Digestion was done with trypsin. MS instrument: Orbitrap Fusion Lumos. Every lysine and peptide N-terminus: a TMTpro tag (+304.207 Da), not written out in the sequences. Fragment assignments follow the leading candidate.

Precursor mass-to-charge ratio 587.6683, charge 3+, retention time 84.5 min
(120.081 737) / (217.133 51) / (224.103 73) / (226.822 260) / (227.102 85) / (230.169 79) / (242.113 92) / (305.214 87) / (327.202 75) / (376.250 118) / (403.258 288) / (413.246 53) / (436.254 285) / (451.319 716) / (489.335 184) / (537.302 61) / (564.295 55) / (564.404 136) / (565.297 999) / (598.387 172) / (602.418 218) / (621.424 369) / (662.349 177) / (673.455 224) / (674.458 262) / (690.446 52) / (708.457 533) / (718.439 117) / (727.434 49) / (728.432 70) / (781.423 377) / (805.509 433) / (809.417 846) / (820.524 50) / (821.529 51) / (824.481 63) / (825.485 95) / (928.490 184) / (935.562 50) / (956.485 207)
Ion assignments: 120.081 F immonium; 224.103 internal PSG-H2O; 227.102 internal EP; 242.113 internal PSG; 305.214 intact tag; 403.258 y5^2+; 436.254 b1; 451.319 y1; 537.302 a2; 564.404 y2; 565.297 b2; 621.424 y3; 662.349 b3; 690.446 y4-H2O; 708.457 y4; 781.423 a4; 805.509 y5; 809.417 b4; 928.490 a5; 956.485 b5
Peptide: MEPFFPSGLK 99%
PTMs: only the fixed ones
Backbone bonds with an ion: 9 of 9
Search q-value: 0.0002
Precursor neutral mass: 1759.983 Da
Order taken from the database: none